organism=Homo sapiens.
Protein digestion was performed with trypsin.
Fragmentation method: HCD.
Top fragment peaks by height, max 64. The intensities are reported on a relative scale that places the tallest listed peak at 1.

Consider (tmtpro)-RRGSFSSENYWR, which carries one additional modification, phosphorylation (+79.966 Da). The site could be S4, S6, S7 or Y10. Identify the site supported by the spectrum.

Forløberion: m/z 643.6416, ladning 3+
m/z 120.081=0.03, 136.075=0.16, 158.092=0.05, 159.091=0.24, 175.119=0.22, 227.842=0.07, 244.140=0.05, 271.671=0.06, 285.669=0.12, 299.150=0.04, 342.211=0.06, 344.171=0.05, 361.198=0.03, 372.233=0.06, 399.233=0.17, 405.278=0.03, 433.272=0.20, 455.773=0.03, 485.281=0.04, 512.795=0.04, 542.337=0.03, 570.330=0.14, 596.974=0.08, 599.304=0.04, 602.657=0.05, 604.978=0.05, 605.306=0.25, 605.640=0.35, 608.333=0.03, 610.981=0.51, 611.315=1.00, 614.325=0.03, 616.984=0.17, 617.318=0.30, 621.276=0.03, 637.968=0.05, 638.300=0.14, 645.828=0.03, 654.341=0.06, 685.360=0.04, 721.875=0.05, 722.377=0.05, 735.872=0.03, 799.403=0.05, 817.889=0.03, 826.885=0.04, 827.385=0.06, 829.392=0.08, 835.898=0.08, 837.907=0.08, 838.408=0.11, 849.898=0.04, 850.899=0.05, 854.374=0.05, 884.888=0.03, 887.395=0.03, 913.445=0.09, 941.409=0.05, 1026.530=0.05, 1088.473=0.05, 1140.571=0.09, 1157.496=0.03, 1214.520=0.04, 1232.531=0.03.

Putting the modification on S4 matches y(7) at 941.409 and y(8) at 1088.473; putting it on S6 does not. The signal assigned to y(6) at 854.374, y(7) at 941.409 and y(8) at 1088.473 is compatible with S4 and not with S7. y(4) at 638.300, y(7) at 941.409 and y(8) at 1088.473: consistent with S4, not with Y10. Localized to S4: (tmtpro)-RRGS(ph)FSSENYWR.

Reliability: 0.99
Peak annotations:
  120.081 F immonium
  136.075 Y immonium
  158.092 y(1)-NH3
  159.091 W immonium
  175.119 y(1)
  344.171 y(2)-NH3
  361.198 y(2)
  372.233 b(4)-H3PO4++
  610.981 precursor-H3PO4+++
  611.315 precursor-H3PO4+++ isotope
  621.276 y(4)-NH3
  637.968 precursor-NH3+++
  638.300 y(4)
  654.341 b(9)-H3PO4++
  735.872 b(10)-H3PO4++
  854.374 y(6)
  941.409 y(7)
  1088.473 y(8)
  1157.496 y(9)-H3PO4
  1214.520 y(10)-H3PO4